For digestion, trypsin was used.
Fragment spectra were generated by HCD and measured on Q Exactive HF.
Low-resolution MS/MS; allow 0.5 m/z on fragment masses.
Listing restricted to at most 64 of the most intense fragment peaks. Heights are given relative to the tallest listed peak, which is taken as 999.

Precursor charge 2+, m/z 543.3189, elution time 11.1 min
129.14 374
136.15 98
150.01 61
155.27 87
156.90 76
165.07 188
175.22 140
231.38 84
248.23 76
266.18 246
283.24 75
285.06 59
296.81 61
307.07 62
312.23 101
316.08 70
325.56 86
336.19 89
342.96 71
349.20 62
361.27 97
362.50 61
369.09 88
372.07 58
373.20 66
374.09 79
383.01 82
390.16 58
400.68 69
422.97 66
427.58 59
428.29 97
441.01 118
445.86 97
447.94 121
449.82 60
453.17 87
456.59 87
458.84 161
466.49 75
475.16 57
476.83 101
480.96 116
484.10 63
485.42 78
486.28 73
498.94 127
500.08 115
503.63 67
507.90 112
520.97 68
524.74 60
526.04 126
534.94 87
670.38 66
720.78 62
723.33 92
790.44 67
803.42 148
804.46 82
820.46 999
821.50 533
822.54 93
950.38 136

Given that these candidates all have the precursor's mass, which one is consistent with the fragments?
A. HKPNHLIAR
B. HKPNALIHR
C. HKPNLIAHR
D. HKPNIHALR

Answer C: HKPNLIAHR.

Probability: 99%
Fragment ions: 175.22 is y1, 248.23 is b2-H2O, 266.18 is b2, 312.23 is y2, 383.01 is y3, 723.33 is y6, 803.42 is y7-NH3, 804.46 is y7-NH3+i, 820.46 is y7, 821.50 is y7+i